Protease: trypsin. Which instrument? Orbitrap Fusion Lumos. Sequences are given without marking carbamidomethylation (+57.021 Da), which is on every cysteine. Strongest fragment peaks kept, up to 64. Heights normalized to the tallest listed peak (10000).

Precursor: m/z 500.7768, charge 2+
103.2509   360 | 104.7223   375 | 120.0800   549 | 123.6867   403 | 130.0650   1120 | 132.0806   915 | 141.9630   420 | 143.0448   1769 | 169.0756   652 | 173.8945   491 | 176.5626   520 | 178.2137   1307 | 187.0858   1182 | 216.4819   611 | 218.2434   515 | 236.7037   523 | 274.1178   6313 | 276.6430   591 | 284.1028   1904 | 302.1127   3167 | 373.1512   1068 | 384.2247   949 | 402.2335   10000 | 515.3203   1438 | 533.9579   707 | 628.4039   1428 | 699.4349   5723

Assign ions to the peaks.
402.2335 is y4, 515.3203 is y5 +L, 628.4039 is y6 +L, 699.4349 is y7 +A, 302.1127 is b2 +DW, 373.1512 is b3 +A, 384.2247 is y4-18, 284.1028 is b2-18, 274.1178 is a2

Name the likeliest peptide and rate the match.
DWALLPGTK
Confidence in the match: 99%
Could also be: none in contention